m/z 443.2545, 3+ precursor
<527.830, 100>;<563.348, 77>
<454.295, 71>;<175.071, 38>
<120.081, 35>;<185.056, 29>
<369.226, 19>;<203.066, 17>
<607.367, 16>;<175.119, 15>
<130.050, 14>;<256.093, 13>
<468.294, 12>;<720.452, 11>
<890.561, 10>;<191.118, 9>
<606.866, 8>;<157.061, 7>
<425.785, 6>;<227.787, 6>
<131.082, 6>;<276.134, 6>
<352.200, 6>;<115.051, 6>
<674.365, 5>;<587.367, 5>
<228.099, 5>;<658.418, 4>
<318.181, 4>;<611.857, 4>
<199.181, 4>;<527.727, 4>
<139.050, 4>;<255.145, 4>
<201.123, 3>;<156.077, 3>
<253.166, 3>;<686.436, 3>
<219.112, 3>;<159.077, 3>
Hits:
* DSAFGLLRVPPR - 99%
Chemical formula: C60H98N18O16
Calculated mass: 1326.7408 Da
Mass error: +0.6 ppm
Bonds covered: 8 of 11
Neutral mass: 1326.742 Da
Fragment matches:
ion	m/z
immonium F	120.08
internal-SA-CO	131.08
internal-SA	159.08
a2	175.07
y1	175.12
b2-H2O	185.06
internal-AF-CO	191.12
b2	203.07
internal-AF	219.11
y2-NH3	255.15
b3-H2O	256.09
internal-AFG	276.13
internal-FGL	318.18
y3-NH3	352.20
y3	369.23
y7++	425.79
y8++	454.30
y4	468.29
y9++	527.83
y10++	563.35
y11++	606.87
y5-NH3	607.37
y6-NH3	720.45
y8-NH3	890.56

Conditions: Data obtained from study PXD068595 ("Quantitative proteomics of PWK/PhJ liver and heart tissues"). The biological source of the sample is Mus musculus. Digest: trypsin. The peptide ions were fragmented by HCD; the mass spectrometer was Orbitrap Exploris 480.